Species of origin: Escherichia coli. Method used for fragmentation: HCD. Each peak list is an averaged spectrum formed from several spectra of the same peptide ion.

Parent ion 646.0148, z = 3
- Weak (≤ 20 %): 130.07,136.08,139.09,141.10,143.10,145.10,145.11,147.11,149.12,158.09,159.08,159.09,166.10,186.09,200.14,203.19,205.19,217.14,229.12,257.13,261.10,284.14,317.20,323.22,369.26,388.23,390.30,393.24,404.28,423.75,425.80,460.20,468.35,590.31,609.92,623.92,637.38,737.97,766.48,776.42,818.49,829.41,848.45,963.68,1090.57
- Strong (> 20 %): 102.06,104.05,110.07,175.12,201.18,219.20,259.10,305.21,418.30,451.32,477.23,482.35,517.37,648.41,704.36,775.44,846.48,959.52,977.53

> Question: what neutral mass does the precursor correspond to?
1935.023 Da, which is the difference m/z − 1.00728 multiplied by 3.

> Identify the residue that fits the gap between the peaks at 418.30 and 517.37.
Spacing 99.07 -> valine (V), residue mass 99.07.

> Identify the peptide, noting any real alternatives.
  [iTRAQ8plex]-IVEEAMIAANIC[Carbamidomethyl]AAR: almost certain, 99%

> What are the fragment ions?
104.05: M immonium, 418.30: b1, 517.37: b2, 977.53: b6, 175.12: y1, 102.06: E immonium, 704.36: y6, 477.23: y4, 259.10: int(EE), 305.21: cleaved tag, 959.52: y9, 590.31: y5, 229.12: int(VE), 317.20: y3, 1090.57: y10, 257.13: int(AAN), 186.09: int(AN), 460.20: y4-NH3, 158.09: y1-NH3, 390.30: a1, 829.41: y8-NH3

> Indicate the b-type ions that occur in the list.
b1, b2 and b6.

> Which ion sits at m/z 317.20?
That peak, m/z 317.20, is y3: the last 3 residues (AAR), charge 1+.

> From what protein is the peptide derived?
Exoribonuclease 2 (rnb, P30850), residues 388 to 402.